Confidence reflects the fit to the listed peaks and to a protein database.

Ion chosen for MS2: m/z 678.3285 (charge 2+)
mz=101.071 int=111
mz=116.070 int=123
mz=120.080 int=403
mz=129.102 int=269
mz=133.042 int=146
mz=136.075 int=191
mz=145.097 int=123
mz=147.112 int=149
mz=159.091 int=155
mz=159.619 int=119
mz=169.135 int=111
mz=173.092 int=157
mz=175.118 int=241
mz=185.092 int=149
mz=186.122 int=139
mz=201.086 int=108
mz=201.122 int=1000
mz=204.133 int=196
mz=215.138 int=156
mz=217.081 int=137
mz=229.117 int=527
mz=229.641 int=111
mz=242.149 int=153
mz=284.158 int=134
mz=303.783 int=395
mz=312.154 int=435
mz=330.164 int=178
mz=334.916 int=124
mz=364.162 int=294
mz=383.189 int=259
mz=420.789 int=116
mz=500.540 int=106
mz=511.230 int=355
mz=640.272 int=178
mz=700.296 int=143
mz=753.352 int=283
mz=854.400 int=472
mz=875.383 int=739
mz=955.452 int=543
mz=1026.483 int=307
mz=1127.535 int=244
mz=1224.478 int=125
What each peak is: y1+ +K 147.112, y2+ +G 204.133, y3+ +C[Carbamidomethyl] 364.162, y4+ +F 511.230, y5+ +E 640.272, y6+ +L 753.352, y7+ +T 854.400, y8+ +T 955.452, y9+ +A 1026.483, y10+ +T 1127.535, b2+ +DL 229.117, b3+ +T 330.164, y1-H2O+ 129.102, y2-H2O+ 186.122, b3-H2O+ 312.154, b4-H2O+ 383.189, a2+ 201.122, internal TA-CO 145.097, internal TA 173.092, internal LT 215.138, Imm-F 120.080, Imm-C(cam) 133.042
Rank 1: DLTATTLEFC[Carbamidomethyl]GK (very strong, 99%)
Chemical formula: C58H94N14O21S
Calculated mass: 1354.6439 Da
Share of listed intensity explained: 65%

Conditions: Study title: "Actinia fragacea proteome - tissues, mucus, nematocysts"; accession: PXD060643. The sample under study is from Actinia fragacea. The protease used was trypsin. Run on Q Exactive HF, fragmented with HCD.